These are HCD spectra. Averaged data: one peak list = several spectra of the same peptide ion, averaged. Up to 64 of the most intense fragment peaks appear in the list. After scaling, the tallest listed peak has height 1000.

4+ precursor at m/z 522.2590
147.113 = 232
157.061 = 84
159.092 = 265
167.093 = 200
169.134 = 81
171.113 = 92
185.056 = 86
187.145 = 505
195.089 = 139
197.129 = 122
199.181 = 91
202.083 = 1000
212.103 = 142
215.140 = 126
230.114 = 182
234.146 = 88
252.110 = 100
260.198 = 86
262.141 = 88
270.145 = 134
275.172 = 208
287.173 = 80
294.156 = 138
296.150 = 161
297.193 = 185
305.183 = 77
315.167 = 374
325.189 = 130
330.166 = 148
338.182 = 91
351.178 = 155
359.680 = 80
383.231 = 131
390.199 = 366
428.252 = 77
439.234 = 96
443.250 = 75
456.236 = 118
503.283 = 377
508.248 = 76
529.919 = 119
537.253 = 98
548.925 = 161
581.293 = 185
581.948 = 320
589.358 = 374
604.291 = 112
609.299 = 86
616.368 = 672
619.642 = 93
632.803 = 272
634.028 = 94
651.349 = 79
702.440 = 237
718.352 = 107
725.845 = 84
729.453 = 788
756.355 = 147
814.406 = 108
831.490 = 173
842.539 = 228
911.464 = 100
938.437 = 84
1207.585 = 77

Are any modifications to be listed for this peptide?
Yes. To report: carbamidomethylation on Y13.

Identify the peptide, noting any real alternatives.
GATIVGHWPTAGY[Carbamidomethyl]HFEASK (99%)

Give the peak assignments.
m/z 147.11: y1
m/z 159.09: immonium W
m/z 212.10: b3-H2O
m/z 230.11: b3
m/z 234.15: y2
m/z 270.15: internal-PTA
m/z 287.17: y3-H2O
m/z 294.16: internal-VGH
m/z 305.18: y3
m/z 325.19: b4-H2O
m/z 359.68: y6++
m/z 529.92: y13+++
m/z 548.93: y14+++
m/z 581.29: y5
m/z 581.95: y15+++
m/z 619.64: y16+++
m/z 632.80: y11++
m/z 718.35: y6
m/z 725.85: y12++
m/z 938.44: y7

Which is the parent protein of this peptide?
Flavodoxin 1 (fldA, P61949), residues 113 to 131.

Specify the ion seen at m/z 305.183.
For m/z 305.183, the assignment is y3: the last 3 residues (ASK), charge 1+.